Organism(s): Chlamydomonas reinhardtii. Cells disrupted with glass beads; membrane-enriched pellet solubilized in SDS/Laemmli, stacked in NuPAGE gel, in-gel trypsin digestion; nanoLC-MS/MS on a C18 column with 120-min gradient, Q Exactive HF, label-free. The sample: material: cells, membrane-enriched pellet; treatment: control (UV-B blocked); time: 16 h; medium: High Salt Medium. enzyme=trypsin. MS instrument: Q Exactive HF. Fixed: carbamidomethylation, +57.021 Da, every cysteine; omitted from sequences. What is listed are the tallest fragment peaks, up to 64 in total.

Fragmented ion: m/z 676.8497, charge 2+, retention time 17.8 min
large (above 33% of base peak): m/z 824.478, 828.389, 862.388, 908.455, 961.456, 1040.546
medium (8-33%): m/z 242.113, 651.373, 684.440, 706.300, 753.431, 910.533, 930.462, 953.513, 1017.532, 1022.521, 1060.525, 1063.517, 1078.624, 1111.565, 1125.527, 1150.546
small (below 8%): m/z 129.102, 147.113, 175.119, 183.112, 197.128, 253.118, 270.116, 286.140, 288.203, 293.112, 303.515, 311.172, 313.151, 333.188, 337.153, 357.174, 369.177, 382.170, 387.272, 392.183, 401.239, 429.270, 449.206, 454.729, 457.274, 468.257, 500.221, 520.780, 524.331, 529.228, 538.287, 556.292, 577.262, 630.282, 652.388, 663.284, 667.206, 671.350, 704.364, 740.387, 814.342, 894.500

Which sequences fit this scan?
[Acetyl]-AAGASEATQHVLR - 0.99

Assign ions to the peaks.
{"1040.546": "y9", "824.478": "y7", "953.513": "y8", "753.431": "y6", "1022.521": "y9-H2O", "242.113": "b3", "524.331": "y4", "288.203": "y2", "175.119": "y1", "313.151": "b4", "529.228": "b6", "652.388": "y5", "556.292": "y10²⁺", "387.272": "y3", "520.780": "y9²⁺", "382.170": "b5-H2O", "468.257": "y8-H2O²⁺"}